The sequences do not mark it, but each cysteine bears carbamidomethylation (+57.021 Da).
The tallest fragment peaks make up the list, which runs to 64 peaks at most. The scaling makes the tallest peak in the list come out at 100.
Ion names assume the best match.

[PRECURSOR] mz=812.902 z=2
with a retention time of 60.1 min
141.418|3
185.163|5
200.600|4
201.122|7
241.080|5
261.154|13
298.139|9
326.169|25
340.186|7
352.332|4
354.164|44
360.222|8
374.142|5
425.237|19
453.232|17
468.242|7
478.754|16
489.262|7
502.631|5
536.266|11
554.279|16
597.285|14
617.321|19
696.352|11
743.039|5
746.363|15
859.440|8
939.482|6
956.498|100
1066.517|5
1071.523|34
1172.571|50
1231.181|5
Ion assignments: 261.154 y2+ | 360.222 y3+ | 489.262 y4+ | 617.321 y5+ | 746.363 y6+ | 859.440 y7+ | 956.498 y8+ | 478.754 y8++ | 1071.523 y9+ | 536.266 y9++ | 1172.571 y10+ | 241.080 b2+ | 354.164 b3+ | 453.232 b4+ | 554.279 b5+ | 326.169 a3+ | 425.237 a4+ | 201.122 int. VT | 340.186 int. PLE | 468.242 int. PLEQ | 597.285 int. PLEQE | 696.352 int. PLEQEV
Best candidate: [Gln->pyro-Glu]-QEIVTDPLEQEVNK
Estimated probability: 0.99
Also possible: none
Chemical formula: C70H113N17O27
Theoretical neutral mass: 1623.7992 Da
Intensity explained: 89%
Order not shown by the fragments: Q1-E2, N13-K14

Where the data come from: Peptides were produced with trypsin as the protease. Tandem mass spectra were obtained on Orbitrap Fusion Lumos by means of HCD fragmentation.